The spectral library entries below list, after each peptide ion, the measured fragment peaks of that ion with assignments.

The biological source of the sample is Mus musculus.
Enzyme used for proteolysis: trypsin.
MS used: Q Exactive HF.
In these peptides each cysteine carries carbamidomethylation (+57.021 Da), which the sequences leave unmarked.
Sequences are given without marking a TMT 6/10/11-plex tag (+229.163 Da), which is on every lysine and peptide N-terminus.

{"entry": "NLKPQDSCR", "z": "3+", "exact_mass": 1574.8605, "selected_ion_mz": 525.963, "masses": [105.066, 110.072, 112.087, 115.087, 116.071, 133.043, 136.076, 158.093, 173.150, 175.119, 176.160, 186.153, 188.160, 214.485, 214.497, 226.119, 230.170, 248.071, 270.161, 273.213, 316.219, 318.123, 335.149, 341.146, 344.213, 362.207, 376.276, 386.261, 390.202, 393.785, 402.255, 404.170, 407.781, 416.234, 422.182, 429.303, 457.299, 474.325, 493.821, 506.340, 537.209, 560.292, 577.852, 616.837, 629.433, 656.431, 657.427, 659.439, 660.438, 700.862, 702.288, 709.876, 711.380, 745.293, 762.323, 894.462, 896.470, 997.571, 1248.620, 1249.608, 1259.614, 1261.613, 1265.638, 1267.631], "heights": [6, 22, 10, 6, 6, 6, 3, 11, 6, 39, 6, 7, 7, 7, 3, 8, 100, 6, 2, 3, 7, 8, 3, 12, 34, 2, 15, 9, 3, 13, 6, 2, 35, 3, 55, 11, 15, 12, 3, 3, 6, 2, 23, 3, 3, 6, 12, 7, 10, 3, 3, 13, 11, 4, 33, 6, 7, 3, 3, 3, 10, 10, 3, 7], "annotation": ["", "", "R-NH3 immonium", "", "", "C(cam) immonium", "", "y1-NH3", "", "y1", "", "", "", "", "", "internal PQ", "tag ion", "internal SC", "", "", "a1", "y2-NH3", "y2", "internal PQD", "b1", "", "", "", "", "", "", "y3-H2O", "b3^2", "", "y3", "a2", "b2", "", "", "", "y4", "y7^2", "b6^2", "y8^2", "", "", "", "", "", "", "", "", "", "y6-NH3", "y6", "", "", "", "", "", "", "", "", ""]}
Estimated probability: 99%

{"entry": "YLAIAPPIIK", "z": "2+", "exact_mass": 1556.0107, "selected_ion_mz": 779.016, "masses": [102.056, 110.072, 120.081, 141.102, 169.097, 169.134, 171.113, 173.150, 175.120, 176.160, 181.097, 188.160, 195.113, 197.129, 199.108, 201.124, 230.171, 278.151, 294.182, 296.161, 298.140, 298.176, 301.244, 308.198, 315.260, 329.239, 343.255, 365.240, 376.276, 393.234, 397.210, 409.245, 421.281, 433.298, 466.232, 478.323, 489.361, 497.329, 506.319, 546.382, 558.346, 564.339, 571.366, 577.356, 633.415, 634.418, 662.447, 665.421, 666.425, 690.440, 699.498, 732.483, 733.486, 761.477, 766.468, 767.473, 794.462, 795.466, 796.552, 867.596, 893.532, 894.534, 1044.670, 1142.729], "heights": [6, 11, 10, 6, 12, 18, 8, 5, 5, 7, 9, 6, 6, 15, 7, 6, 100, 4, 5, 8, 17, 5, 17, 6, 5, 33, 6, 12, 47, 29, 5, 7, 5, 5, 7, 5, 21, 21, 29, 11, 11, 5, 5, 54, 20, 20, 6, 6, 6, 25, 17, 8, 10, 17, 4, 5, 19, 26, 38, 6, 6, 9, 5, 5], "annotation": ["", "", "", "", "", "", "", "", "", "", "", "", "", "", "", "", "tag ion", "", "", "", "", "", "", "internal PPI", "", "", "", "a1", "y1", "b1", "", "", "internal PPII", "", "", "a2", "y2", "", "b2", "", "", "", "", "b3", "", "", "a4", "", "", "b4", "y4", "", "a5", "b5", "", "", "", "", "y5", "y6", "", "", "", ""]}
Estimated probability: 99%